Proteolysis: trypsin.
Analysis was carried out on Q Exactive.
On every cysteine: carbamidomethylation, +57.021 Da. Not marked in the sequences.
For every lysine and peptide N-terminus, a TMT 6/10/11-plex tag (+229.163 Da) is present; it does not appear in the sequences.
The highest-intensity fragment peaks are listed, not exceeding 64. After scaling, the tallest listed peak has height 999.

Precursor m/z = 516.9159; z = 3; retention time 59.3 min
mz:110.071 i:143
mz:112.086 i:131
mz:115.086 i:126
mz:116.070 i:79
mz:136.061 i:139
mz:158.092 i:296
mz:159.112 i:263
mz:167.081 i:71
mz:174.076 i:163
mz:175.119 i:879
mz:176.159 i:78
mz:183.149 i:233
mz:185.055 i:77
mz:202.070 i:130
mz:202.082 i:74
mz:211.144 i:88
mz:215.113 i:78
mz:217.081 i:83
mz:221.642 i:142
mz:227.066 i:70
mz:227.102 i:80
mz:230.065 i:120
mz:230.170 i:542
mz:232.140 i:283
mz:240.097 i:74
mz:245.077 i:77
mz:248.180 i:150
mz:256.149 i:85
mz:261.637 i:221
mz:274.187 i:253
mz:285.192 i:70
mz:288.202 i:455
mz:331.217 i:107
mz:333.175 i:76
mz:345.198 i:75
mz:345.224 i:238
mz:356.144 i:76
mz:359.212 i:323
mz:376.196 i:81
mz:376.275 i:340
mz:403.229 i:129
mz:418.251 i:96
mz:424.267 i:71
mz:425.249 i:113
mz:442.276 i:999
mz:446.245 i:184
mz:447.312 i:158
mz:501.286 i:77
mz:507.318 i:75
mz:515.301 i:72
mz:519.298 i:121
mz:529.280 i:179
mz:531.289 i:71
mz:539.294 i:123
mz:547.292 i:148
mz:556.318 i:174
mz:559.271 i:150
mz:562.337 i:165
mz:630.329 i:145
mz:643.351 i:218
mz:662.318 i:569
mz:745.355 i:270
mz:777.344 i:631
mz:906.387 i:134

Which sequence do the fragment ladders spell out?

Precursor: m/z 516.9159; charge: 3+; neutral mass: 1547.726 Da.

We read the y series from the C-terminus, starting from water plus a proton (19.018):
y1 175.119: +156.101 = R
y2 232.140: +57.021 = G
y3 345.224: +113.084 = L/I
y4 442.276: +97.052 = P
y5 556.318: +114.042 = N
y6 643.351: +87.033 = S
Subtract the last y ion from the whole peptide (MH+): 905.38 = residues not identified by this step

From a start of one proton (1.007), the b ions read from the N-terminal end:
b1 359.212: +358.205 = E with the terminal +229.16
b2 446.245: +87.033 = S
b3 547.292: +101.047 = T
b4 662.318: +115.026 = D
b5 777.344: +115.026 = D
b6 906.387: +129.043 = E

Peptide match ESTDDESNPLGR; calc. mass 1547.727 Da. The steps do not tell L from I, so the letters chosen there are not shown by the ladders.

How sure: 99%
Fragment annotation:
175.119	y1
232.140	y2
345.224	y3
442.276	y4
221.642	y4++
556.318	y5
643.351	y6
359.212	b1
446.245	b2
547.292	b3
662.318	b4
777.344	b5
906.387	b6
158.092	y1-NH3
215.113	y2-NH3
424.267	y4-H2O
425.249	y4-NH3
539.294	y5-NH3
529.280	b3-H2O
331.217	a1
418.251	a2
519.298	a3
183.149	int(PL-CO)
202.082	int(SN)
211.144	int(PL)
217.081	int(TD)
227.066	int(DE-H2O)
245.077	int(DE)
112.086	Imm-R-NH3
230.170	tag ion